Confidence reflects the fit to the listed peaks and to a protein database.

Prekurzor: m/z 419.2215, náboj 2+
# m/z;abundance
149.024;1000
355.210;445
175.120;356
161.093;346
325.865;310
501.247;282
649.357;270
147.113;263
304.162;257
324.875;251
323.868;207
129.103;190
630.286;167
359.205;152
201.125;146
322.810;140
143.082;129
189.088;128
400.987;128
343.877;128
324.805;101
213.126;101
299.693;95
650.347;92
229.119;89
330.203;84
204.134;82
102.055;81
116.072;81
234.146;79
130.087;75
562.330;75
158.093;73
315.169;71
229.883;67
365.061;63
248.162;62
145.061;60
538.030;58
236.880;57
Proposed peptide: TSSTVNTK
Assignment confidence: 95%
Mods: none
Matched intensity: 21%
Bond coverage: 4 of 7
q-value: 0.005
Observed mass: 836.428 Da
Fragment matches:
  161.093 a2
  649.357 y6
  147.113 y1
  129.103 y1-H2O
  189.088 b2
  130.087 y1-NH3
  562.330 y5
  248.162 y2

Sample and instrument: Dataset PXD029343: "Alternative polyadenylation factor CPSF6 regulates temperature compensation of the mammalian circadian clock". This sample is of Homo sapiens origin. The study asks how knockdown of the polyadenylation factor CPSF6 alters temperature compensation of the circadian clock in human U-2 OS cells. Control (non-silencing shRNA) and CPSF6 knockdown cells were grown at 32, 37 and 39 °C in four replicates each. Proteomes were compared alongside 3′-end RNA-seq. Experimental condition: strain: U-2 OS; material: cells. The protease used was trypsin. Mass spectrometer Q Exactive HF, fragmentation HCD.